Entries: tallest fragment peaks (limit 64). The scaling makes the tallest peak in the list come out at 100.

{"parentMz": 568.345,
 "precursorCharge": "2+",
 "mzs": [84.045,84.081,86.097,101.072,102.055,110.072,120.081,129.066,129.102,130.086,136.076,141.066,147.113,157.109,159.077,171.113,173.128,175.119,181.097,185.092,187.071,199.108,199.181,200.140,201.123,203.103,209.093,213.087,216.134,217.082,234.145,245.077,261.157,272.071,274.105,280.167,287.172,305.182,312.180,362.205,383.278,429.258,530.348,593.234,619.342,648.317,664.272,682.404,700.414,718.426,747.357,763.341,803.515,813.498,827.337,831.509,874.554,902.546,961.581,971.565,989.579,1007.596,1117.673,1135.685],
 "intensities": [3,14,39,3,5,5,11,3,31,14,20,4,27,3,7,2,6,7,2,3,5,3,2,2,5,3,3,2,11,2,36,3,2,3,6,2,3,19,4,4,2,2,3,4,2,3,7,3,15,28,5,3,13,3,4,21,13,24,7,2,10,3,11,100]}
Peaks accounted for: y(1) +K at 147.113 | y(2) +S at 234.145 | y(3) +A at 305.182 | b(3) +RLI at 383.278 | b(4) +F at 530.348 | b(6) +ST at 718.426 | b(7) +I at 831.509 | b(8) +A at 902.546 | b(9) +S at 989.579 | y(1)-H2O at 129.102 | y(1)-NH3 at 130.086 | y(2)-H2O at 216.134 | y(3)-H2O at 287.172 | y(9)-H2O at 961.581 | b(6)-H2O at 700.414 | b(7)-H2O at 813.498 | b(9)-H2O at 971.565 | a(7) at 803.515 | a(8) at 874.554 | precursor at 1135.685 | AS-H2O internal at 141.066 | AS internal at 159.077 | imm(K-NH3) at 84.081 | imm(L/I) at 86.097 | imm(F) at 120.081
ID: RLIFSTIASK - very strong
Mods: none
Theoretical neutral mass: 1134.6761 Da
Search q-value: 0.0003
Order not fixed by the main ion series: R1-I3, S5-T6

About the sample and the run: Taxon: Verticillium dahliae JR2. Recorded for this sample: strain: JR2; material: mycelium; medium: simulated xylem medium; time: 2 days; extract: GFP pull-down eluate. The enzyme used for digestion was trypsin. These spectra were measured on Q Exactive HF. Fragment m/z values are singly charged equivalents where a charge could be assigned, and as recorded otherwise.